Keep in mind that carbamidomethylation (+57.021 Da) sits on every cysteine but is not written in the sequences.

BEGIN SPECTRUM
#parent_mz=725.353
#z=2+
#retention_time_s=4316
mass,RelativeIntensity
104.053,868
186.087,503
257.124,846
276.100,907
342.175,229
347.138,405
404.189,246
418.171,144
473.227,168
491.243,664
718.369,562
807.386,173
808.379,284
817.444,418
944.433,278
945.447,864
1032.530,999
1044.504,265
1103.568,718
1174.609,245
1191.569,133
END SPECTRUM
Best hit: SGMAASQVNISQEK [90%]
Share of listed intensity explained: 64% | Source protein: Type I restriction-modification system, S subunit (hsdS, Q88DS7) | Protein positions: 510-523 | Organism: Pseudomonas putida | Neutral mass: 1448.691 Da
Fragment assignments:
  104.053 Imm-M
  276.100 b3
  342.175 internal-QVN
  347.138 b4
  418.171 b5
  473.227 y4-H2O
  491.243 y4
  718.369 y6
  817.444 y7
  1032.530 y9
  1103.568 y10
  1174.609 y11

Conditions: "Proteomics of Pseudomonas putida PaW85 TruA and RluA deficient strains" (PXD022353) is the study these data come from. The origin of the sample is Pseudomonas putida KT2440. Sample conditions: strain: PaW85 (KT2440 isogenic); material: whole cells; genotype: wild type; medium: M9 glucose + casamino acids; time: mid-log phase. Digestion enzyme: trypsin. Measured on LTQ Orbitrap XL.